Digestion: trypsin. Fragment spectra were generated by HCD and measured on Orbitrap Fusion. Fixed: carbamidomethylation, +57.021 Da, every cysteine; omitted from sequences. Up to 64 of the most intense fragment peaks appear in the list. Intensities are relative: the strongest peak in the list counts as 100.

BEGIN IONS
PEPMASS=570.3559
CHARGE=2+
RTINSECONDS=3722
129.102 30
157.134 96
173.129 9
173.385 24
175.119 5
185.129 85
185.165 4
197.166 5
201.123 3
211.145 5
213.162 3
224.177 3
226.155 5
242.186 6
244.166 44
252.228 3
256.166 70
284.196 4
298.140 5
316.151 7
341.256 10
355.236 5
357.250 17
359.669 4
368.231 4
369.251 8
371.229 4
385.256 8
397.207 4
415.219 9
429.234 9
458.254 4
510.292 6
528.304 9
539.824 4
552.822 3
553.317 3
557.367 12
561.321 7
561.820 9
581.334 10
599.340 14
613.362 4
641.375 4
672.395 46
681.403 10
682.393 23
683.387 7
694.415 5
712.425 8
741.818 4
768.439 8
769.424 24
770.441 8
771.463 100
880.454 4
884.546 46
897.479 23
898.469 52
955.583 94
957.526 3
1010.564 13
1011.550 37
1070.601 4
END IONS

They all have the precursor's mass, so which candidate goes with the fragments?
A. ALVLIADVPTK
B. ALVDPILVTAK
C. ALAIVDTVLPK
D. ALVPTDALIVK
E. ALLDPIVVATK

C, which is ALAIVDTVLPK. b and y ions matched to peaks: 3 for A, 3 for B, 10 for C, 3 for D and 3 for E.

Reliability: 99%
Matched peaks:
129.10,y1-H2O
157.13,a2
173.13,internal-TV-CO
185.13,b2
185.17,internal-IV-CO
201.12,internal-TV
211.15,internal-LP
213.16,internal-IV
226.16,y2-H2O
244.17,y2
256.17,b3
284.20,internal-AIV
298.14,internal-VDT-H2O
316.15,internal-VDT
341.26,a4
357.25,y3
369.25,b4
415.22,internal-VDTV
429.23,internal-IVDT
557.37,y5
672.40,y6
771.46,y7
884.55,y8
955.58,y9
Likely interfering peptide: KLESPAQPLR, charge 2, m/z 569.83; its peaks: y1 175.12, b2 242.19, b3 371.23, y3 385.26, y6 681.40, y7 768.44, y8 897.48, y9 1010.56